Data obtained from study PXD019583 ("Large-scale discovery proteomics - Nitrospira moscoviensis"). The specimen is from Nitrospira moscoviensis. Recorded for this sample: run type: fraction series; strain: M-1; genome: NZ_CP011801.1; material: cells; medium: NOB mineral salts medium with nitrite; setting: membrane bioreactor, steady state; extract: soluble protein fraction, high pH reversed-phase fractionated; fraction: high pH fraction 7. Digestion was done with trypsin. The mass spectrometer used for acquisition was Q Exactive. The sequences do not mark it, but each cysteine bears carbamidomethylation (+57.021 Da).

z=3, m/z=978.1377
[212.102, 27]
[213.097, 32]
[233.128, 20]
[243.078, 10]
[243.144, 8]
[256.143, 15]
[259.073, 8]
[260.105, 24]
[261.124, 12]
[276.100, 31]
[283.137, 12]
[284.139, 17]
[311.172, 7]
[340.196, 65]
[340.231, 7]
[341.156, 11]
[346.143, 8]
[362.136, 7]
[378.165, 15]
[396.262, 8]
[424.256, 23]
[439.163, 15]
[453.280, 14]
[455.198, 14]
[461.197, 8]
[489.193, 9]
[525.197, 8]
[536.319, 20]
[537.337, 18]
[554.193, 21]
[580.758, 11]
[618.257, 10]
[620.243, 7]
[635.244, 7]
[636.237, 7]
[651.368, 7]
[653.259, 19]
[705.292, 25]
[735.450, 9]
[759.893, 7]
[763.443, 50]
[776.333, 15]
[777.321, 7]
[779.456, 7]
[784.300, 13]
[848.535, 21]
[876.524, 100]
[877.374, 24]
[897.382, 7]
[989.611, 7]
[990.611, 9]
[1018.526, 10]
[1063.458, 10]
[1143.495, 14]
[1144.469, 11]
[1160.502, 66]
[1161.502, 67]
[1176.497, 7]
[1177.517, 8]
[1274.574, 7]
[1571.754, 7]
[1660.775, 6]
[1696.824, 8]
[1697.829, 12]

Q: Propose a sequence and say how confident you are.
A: M[+15.9949]QYDVMIPGGKPVGGLIPWTASYNQGH
Confidence: 99%

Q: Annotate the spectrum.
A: 212.10 is b2-CH4SO, 213.10 is y2, 243.14 is int. GGK, 259.07 is b2-NH3, 276.10 is b2, 311.17 is int. PVGG, 340.20 is int. PGGK, 341.16 is y3, 346.14 is int. DVM, 378.17 is int. YDV, 424.26 is int. PVGGL, 439.16 is b3, 455.20 is y4, 536.32 is int. PGGKPV, 537.34 is int. PVGGLI, 554.19 is b4, 580.76 is y10²⁺, 618.26 is y5, 635.24 is b5-H2O, 636.24 is b5-NH3, 653.26 is b5, 705.29 is y6, 776.33 is y7, 784.30 is b6, 877.37 is y8, 897.38 is b7, 1018.53 is y20²⁺, 1063.46 is y9, 1143.50 is y10-NH3, 1160.50 is y10, 1161.50 is y10 13C, 1696.82 is y16, 1697.83 is y16 13C

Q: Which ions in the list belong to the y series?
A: y2, y3, y4, y5, y6, y7, y8, y9, y10, y16 and y20.

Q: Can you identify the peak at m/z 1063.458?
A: m/z 1063.458 is labelled y9, which refers to the last 9 residues (WTASYNQGH), charge 1+.

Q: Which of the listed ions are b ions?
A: b2, b3, b4, b5, b6 and b7.

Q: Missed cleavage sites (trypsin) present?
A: The peptide contains none.